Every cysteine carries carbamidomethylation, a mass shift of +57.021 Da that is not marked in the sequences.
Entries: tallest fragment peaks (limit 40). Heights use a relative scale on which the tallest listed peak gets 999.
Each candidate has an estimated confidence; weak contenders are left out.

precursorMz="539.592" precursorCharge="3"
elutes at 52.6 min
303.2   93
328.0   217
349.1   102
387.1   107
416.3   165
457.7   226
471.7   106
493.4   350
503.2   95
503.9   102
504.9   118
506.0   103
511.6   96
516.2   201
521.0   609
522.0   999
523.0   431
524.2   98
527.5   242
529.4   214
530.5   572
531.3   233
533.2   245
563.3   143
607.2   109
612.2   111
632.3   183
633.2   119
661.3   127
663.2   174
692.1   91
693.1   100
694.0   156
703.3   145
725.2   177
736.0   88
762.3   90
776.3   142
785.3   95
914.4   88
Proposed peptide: FQQYFAEAVEEQK
Chance of being right: 90%
Modified residues: none
Explained intensity: 23%
Backbone bonds with an ion: 5 of 12
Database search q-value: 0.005
Measured neutral mass: 1615.754 Da
Fragment ions:
387.1  b3-NH3 or y3-NH3
457.7  b7(2+)
493.4  b8(2+)
516.2  y4-NH3
533.2  y4
607.2  y10(2+) or b10(2+)
632.3  y5
703.3  y6
736.0  b12(2+)
785.3  b6
914.4  b7

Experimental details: Protease for the digest: trypsin. Fragmentation was done with CID. Low-resolution MS/MS; allow 0.5 m/z on fragment masses.